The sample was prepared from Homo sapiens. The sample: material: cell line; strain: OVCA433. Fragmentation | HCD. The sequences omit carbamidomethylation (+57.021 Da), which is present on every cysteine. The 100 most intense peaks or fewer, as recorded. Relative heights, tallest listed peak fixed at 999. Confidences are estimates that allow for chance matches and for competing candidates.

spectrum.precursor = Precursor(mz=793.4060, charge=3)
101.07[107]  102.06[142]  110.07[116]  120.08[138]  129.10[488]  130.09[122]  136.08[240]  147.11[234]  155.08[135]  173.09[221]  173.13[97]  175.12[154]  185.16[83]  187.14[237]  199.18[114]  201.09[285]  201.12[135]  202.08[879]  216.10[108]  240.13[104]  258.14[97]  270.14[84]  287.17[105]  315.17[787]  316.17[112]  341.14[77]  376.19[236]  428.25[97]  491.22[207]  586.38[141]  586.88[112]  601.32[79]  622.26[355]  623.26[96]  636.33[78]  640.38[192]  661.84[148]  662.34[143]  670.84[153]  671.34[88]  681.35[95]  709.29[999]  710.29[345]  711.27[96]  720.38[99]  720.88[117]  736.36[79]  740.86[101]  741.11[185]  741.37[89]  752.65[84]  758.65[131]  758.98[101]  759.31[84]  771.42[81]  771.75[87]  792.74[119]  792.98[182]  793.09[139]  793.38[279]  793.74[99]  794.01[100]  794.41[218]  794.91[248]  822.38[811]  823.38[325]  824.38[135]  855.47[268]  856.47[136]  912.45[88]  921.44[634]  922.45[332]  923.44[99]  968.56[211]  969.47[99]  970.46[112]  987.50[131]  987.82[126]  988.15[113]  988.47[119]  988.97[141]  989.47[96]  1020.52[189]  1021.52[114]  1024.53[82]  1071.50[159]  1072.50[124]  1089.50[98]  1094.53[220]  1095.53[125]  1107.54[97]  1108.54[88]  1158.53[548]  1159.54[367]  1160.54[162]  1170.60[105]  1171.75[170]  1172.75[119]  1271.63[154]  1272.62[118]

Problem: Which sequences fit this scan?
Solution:
* IRELQSQISDTSVVLSMDNSR, probability 0.99

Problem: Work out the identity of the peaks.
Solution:
101.07 → imm(Q)
102.06 → imm(E)
175.12 → y1+
376.19 → y3+
491.22 → y4+
622.26 → y5+
623.26 → y5+ isotope
636.33 → b11++
640.38 → b5+
670.84 → b12-H2O++
671.34 → b12-H2O++ isotope
709.29 → y6+
710.29 → y6+ isotope
720.38 → b13-H2O++
720.88 → b13-NH3++
822.38 → y7+
823.38 → y7+ isotope
824.38 → y7+ 2nd isotope
855.47 → b7+
856.47 → b7+ isotope
921.44 → y8+
922.45 → y8+ isotope
968.56 → b8+
1020.52 → y9+
1021.52 → y9+ isotope
1107.54 → y10+
1108.54 → y10+ isotope
1170.60 → b10+